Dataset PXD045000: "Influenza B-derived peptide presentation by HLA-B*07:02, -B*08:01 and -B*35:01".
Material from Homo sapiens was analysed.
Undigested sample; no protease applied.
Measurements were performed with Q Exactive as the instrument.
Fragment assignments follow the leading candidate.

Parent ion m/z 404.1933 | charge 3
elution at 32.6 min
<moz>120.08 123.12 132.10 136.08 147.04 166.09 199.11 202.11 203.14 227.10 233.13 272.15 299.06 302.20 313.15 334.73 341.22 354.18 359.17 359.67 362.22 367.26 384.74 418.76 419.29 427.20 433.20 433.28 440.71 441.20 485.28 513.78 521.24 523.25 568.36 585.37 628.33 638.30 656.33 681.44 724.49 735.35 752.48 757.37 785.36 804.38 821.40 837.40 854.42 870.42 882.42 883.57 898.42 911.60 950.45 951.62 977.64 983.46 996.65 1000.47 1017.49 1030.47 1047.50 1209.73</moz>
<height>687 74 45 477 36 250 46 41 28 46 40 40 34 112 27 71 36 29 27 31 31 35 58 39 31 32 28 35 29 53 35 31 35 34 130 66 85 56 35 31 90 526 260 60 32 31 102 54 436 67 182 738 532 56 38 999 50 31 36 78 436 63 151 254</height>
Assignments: 166.09 = y1 | 313.15 = y2 | 427.20 = y3 | 821.40 = y6 | 950.45 = y7 | 1047.50 = y8 | 898.42 = b7 | 523.25 = b8 2+ | 804.38 = y6-NH3 | 1030.47 = y8-NH3 | 440.71 = b7-H2O 2+ | 441.20 = b7-NH3 2+ | 233.13 = a2 | 870.42 = a7 | 735.35 = internal-PEHRTN | 136.08 = Y immonium
Peptide: YPEHRTNFF
Match probability: 99%
Close rivals: n/a
Modified residues: none
Molecular formula: C57H75N15O15
Share of listed intensity explained: 29%
Bonds covered: 6 of 8
From protein: Exportin-1 (XPO1, O14980)
Residues: 841-849
Organism: Homo sapiens
Observed mass: 1209.558 Da